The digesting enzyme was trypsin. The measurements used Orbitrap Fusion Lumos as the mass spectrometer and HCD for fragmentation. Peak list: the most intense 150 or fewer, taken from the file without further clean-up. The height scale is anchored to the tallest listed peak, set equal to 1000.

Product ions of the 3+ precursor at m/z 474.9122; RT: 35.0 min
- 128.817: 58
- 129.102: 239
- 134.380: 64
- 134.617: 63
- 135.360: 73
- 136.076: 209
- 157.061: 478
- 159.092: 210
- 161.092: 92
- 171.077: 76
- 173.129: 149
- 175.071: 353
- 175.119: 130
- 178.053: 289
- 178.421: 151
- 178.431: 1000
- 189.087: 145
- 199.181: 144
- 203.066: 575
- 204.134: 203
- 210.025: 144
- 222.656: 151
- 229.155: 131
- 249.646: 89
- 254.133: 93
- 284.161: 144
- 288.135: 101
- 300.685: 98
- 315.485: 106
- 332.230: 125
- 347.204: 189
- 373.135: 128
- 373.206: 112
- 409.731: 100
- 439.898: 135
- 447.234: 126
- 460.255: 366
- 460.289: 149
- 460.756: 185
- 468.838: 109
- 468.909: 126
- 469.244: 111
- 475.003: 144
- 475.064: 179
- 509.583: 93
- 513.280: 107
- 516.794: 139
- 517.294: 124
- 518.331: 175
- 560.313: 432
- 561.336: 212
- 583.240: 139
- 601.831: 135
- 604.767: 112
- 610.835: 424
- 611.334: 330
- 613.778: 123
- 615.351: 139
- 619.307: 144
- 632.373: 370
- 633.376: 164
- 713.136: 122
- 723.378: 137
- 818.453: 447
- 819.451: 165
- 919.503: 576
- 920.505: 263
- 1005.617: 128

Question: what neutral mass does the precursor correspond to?
1421.715 Da, where the mass equals 3 times (m/z − 1.00728).

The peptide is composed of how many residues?
13 amino acid residues.

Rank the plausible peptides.
SDTSLTWNSVKGK (firm)

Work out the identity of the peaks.
129.102 [y1-H2O] | 159.092 [Imm-W] | 161.092 [internal-TS-CO] | 171.077 [internal-TS-H2O] | 175.071 [a2] | 189.087 [internal-TS] | 203.066 [b2] | 204.134 [y2] | 288.135 [internal-TW] | 332.230 [y3] | 373.135 [b4-H2O] | 409.731 [y7(2+)] | 460.255 [y8(2+)] | 460.756 [y8(2+) M+1] | 468.909 [parent-H2O(3+)] | 469.244 [parent-H2O(3+) M+1] | 516.794 [y9(2+)] | 517.294 [y9(2+) M+1] | 518.331 [y5] | 560.313 [y10(2+)] | 601.831 [y11-H2O(2+)] | 610.835 [y11(2+)] | 611.334 [y11(2+) M+1] | 615.351 [y6-NH3] | 632.373 [y6] | 633.376 [y6 M+1] | 818.453 [y7] | 819.451 [y7 M+1] | 919.503 [y8] | 920.505 [y8 M+1]